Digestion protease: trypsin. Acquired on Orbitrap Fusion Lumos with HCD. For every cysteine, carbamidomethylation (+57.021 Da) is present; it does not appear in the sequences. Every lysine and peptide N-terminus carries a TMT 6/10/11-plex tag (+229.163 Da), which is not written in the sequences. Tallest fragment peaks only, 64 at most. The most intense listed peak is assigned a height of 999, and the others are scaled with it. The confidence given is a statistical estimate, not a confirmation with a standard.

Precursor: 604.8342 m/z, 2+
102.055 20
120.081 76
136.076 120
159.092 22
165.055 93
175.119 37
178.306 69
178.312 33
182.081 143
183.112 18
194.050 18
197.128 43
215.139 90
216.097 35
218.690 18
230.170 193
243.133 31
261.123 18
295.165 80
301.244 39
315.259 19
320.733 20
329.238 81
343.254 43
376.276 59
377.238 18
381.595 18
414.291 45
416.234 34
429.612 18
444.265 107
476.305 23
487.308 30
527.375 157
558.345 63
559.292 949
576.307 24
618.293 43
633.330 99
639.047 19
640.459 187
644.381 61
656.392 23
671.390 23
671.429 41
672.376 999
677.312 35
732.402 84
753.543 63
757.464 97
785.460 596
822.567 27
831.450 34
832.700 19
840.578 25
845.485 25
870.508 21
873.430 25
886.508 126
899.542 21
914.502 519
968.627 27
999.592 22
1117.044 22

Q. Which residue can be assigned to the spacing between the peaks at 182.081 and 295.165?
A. Difference 113.084, in line with leucine or isoleucine (L/I) (residue mass 113.084).

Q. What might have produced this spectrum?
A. VDDLLELY, probability 99%

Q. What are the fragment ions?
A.
- 102.055: immonium E
- 136.076: immonium Y
- 182.081: y1
- 215.139: LE-CO internal
- 230.170: tag ion
- 243.133: LE internal
- 295.165: y2
- 301.244: a1
- 329.238: b1
- 444.265: b2
- 559.292: b3
- 644.381: a4
- 672.376: b4
- 757.464: a5
- 785.460: b5
- 886.508: a6
- 914.502: b6

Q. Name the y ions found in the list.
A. y1 and y2.

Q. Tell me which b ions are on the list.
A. b1, b2, b3, b4, b5 and b6.

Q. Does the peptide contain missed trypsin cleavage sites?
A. Zero missed sites.